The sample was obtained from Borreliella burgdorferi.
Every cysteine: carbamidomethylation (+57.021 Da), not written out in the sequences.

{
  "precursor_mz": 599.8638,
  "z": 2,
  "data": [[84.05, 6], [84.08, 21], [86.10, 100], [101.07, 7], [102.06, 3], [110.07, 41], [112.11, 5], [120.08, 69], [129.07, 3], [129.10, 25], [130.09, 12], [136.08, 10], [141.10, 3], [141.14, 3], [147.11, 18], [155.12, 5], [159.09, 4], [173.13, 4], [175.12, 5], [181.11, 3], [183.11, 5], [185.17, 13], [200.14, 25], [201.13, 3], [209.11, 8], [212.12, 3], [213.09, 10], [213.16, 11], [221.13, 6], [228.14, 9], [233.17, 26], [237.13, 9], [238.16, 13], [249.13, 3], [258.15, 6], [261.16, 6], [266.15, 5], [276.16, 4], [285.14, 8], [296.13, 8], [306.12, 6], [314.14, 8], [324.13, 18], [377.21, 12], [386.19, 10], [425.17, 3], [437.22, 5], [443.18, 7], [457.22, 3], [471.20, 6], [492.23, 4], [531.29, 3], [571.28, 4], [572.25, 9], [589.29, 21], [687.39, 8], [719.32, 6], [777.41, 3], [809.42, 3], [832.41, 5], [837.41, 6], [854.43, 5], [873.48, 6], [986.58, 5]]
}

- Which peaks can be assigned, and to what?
  86.10 [Imm-L/I] | 84.08 [Imm-K-NH3] | 589.29 [y(5)] | 185.17 [a(2)] | 213.16 [b(2)] | 296.13 [internal-PTN(+0.98)-H2O] | 314.14 [internal-PTN(+0.98)] | 258.15 [y(2)-H2O] | 873.48 [y(7)] | 84.05 [Imm-E-H2O] | 986.58 [y(8)] | 276.16 [y(2)] | 571.28 [y(5)-H2O] | 492.23 [y(4)] | 102.06 [Imm-E]

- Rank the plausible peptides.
  VILKRPTN(+0.98)KE (prob. 0.99)

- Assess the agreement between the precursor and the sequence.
  The theoretical m/z is 599.8613, which gives an error of +4.1 ppm.

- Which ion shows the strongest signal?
  At m/z 86.10 the ion is Imm-L/I, which denotes the immonium ion of leucine or isoleucine.

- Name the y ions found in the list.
  y2, y4, y5, y7 and y8.

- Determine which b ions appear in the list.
  b2.